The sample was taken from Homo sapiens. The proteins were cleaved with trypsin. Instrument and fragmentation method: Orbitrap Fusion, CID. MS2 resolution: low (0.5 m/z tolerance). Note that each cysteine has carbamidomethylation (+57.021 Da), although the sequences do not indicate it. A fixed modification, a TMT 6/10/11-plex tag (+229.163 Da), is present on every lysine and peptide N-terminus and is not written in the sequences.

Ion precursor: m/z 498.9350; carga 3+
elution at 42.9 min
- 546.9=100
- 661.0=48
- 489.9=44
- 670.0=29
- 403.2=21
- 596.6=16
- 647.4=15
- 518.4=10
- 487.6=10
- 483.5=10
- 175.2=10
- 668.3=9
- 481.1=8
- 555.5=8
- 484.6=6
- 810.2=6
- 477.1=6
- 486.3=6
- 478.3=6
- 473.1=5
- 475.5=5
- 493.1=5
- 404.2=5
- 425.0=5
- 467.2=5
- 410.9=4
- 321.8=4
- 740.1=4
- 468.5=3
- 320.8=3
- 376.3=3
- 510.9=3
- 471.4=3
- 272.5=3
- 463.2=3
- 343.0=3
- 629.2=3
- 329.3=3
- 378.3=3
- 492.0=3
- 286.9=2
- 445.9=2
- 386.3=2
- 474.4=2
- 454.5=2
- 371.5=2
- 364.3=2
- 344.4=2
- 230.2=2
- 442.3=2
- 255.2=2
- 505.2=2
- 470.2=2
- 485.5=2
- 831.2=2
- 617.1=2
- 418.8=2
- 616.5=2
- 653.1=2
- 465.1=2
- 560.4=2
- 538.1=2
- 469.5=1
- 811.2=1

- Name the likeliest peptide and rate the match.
  RWIYEDVER (very strong, 99%)

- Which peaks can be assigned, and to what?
  175.2  y1
403.2  y3
518.4  y4
647.4  y5
555.5  y8++
386.3  b1
425.0  b4++
546.9  b6++
596.6  b7++
661.0  b8++
668.3  b3-NH3
404.2  y3 isotope

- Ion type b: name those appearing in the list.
  b1, b4, b6, b7 and b8.

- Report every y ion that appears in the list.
  y1, y3, y4, y5 and y8.